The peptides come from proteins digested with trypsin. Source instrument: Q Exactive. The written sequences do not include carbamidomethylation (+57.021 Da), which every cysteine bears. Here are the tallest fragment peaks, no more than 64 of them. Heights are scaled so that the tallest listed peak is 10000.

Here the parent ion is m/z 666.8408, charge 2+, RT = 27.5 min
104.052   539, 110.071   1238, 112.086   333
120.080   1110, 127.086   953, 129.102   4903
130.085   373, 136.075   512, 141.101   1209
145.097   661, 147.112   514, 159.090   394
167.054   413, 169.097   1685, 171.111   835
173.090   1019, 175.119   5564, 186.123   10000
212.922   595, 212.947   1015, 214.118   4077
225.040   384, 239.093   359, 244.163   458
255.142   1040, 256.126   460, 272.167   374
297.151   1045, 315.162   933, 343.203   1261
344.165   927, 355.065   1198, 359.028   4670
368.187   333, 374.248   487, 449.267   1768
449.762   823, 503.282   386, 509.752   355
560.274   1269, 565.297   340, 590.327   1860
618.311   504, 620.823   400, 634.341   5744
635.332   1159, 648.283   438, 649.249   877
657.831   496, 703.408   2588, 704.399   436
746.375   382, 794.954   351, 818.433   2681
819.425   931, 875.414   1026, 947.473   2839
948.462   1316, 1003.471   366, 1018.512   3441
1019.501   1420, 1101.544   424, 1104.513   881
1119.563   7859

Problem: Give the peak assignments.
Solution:
175.119 y1 +R
374.248 y3 +AK
590.327 y5 +SE
703.408 y6 +L
818.433 y7 +D
947.473 y8 +E
1018.512 y9 +A
509.752 y9²⁺
1119.563 y10 +T
214.118 b2 +NV
315.162 b3 +T
343.203 y6-H2O²⁺
1101.544 y10-H2O
297.151 b3-H2O
368.187 b4-H2O
186.123 a2
657.831 prec-H2O²⁺
145.097 internal TA-CO
173.090 internal TA
112.086 immonium R-NH3

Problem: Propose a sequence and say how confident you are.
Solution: NVTAEDLSEAKR
P(correct): 0.99

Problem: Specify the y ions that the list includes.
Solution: y1, y3, y5, y6, y7, y8, y9 and y10.